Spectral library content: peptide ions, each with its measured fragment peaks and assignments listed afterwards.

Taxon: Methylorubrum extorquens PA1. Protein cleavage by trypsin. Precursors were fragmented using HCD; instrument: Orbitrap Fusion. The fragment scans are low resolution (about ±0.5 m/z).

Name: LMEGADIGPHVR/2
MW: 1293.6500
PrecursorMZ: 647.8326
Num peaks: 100
124.2 7
129.3 11
130.1 17
169.1 83
171.1 13
175.1 19 y1
187.1 8
198.1 7
217.1 93 a2
240.1 7
242.2 8
243.2 12
245.2 25 b2
253.1 15
258.1 13
260.9 15
272.1 21
276.3 7
288.2 7
308.3 10
327.2 18
341.2 7
355.1 16
361.1 11
373.2 20
374.2 14
381.2 9
383.7 14
409.6 7
416.5 8
426.0 9
440.3 15
441.2 9
442.5 7
452.5 16
458.1 11
461.4 13 y9 2+
465.3 10
476.5 7
477.5 7
498.2 8
508.3 42 y4
509.2 16 y4 M+1
513.1 8
516.9 43
519.9 7
525.7 21
556.3 8
565.5 100 y5
566.6 8 y5 M+1
569.1 11
573.5 8
584.7 12
589.5 13
591.5 38 y11 2+
599.7 8
620.5 9
623.4 7
630.4 11
637.7 9
639.0 24 parent-H2O 2+
639.7 9
641.1 7
668.8 7
678.7 69 y6
679.3 8
702.8 30
707.2 9
714.6 9
720.5 16
724.3 12
737.5 7
748.8 7
749.5 8
757.3 13
758.4 14
775.9 10
779.8 8
780.5 9
787.5 9 b8
793.5 44 y7
794.4 16 y7 M+1
815.6 8
823.2 11
830.3 20
834.0 10
839.1 13
850.3 10
856.6 9
858.5 8
875.3 11
887.6 8
914.6 9
921.7 51 y9
926.6 10
943.6 7
979.8 23
1007.0 9
1050.8 54 y10
1181.8 11 y11
Confidence: 99%

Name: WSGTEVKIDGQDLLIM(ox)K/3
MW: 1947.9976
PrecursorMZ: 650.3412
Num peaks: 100
129.2 37 y1-H2O
130.1 26
132.1 18
147.1 26 y1
159.0 100 imm(W)
160.0 12
170.1 45
174.2 9
180.9 8
183.2 12
185.1 10
223.1 43
228.2 11
246.2 9 a2
247.3 9
256.3 8 b2-H2O
257.1 21
261.0 12
274.0 13
286.2 14
294.2 25 y2
313.1 9
314.5 8
330.0 9
343.1 12
357.3 8
374.2 10
379.3 12
387.2 8
388.5 11
407.4 16 y3
456.6 9
458.7 15
463.4 10
498.4 8
500.8 10
513.6 13
520.5 17 y4
526.3 13
527.5 12
530.4 10
544.4 12
572.8 17
579.2 9
584.1 12
590.9 11
602.4 11
605.5 10
611.6 8
613.8 31
614.5 10
617.8 14
623.6 24
628.5 43
629.7 14
633.5 12 y5
636.2 7
642.0 20
643.4 8 b6-NH3
644.7 25 parent-H2O 3+
645.8 20
653.5 10
661.2 13
662.8 8
683.9 13
695.3 10 y12 2+
700.5 10
701.5 9
715.9 12
723.0 9
734.5 9
738.2 14
740.8 14
741.5 13
742.5 8
748.6 14 y6
751.4 12
757.4 9
758.2 10
775.2 9
795.5 8
801.1 7 y14-H2O 2+
806.7 42
810.3 11 y14 2+
829.8 19
832.2 10
838.8 50 y15 2+
841.0 8
841.8 10
850.3 28
859.7 9
870.0 8
874.8 11
876.6 10 y7
882.2 25 y16 2+
897.5 8
1048.7 13 y9
1070.7 7
1161.9 8 y10
1292.6 8
Confidence: 99%

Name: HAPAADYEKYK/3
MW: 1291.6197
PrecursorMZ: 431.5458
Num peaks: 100
110.2 17 imm(H)
129.1 60 y1-H2O
130.1 28
136.1 90 imm(Y)
137.1 7
141.1 21
147.1 14 y1
164.1 6
169.1 24
175.1 22
181.1 32 a2
185.1 9
209.1 100 b2
210.2 11
211.2 8
240.1 19
241.1 8
251.2 11
258.3 12
265.2 8
272.1 40
273.1 16
275.1 7
288.4 12
292.2 11 y2-H2O
293.2 8
298.4 8
306.2 6 b3
310.2 25 y2
311.3 7
336.3 6
343.9 7
348.0 6
355.1 24
360.8 11
361.7 12
365.9 30 y5 2+
369.3 6
375.3 16
377.2 56 b4
378.2 16 b4 M+1
379.1 6
397.4 12
398.6 9
402.3 7
403.3 6
411.4 6
414.0 10
415.0 6
420.2 19
421.4 14
423.5 10 y6 2+
425.8 11 parent-H2O 3+
428.3 6 b8 2+
438.3 18 y3
439.5 7 y3 M+1
448.3 26 b5
449.4 9 b5 M+1
469.5 6
475.0 6
480.5 7
481.5 11
482.2 6
488.5 7
489.7 17
494.2 7
495.3 7
496.3 8
497.4 14
498.5 12
499.3 6
500.4 9
501.8 39
502.6 9
511.1 7
532.3 10
533.1 8
533.9 7 y9-H2O 2+
534.6 8
541.8 8
543.0 29 y9 2+
549.5 10
560.3 7
563.3 36 b6
564.3 8 b6 M+1
567.5 28 y4
568.5 10 y4 M+1
580.7 12
581.5 8
584.4 7
589.7 9
603.4 7
726.6 6
730.6 13
731.5 10
845.6 11 y6
846.6 9
916.6 10 y7
987.7 6 y8
988.6 7
Confidence: 99%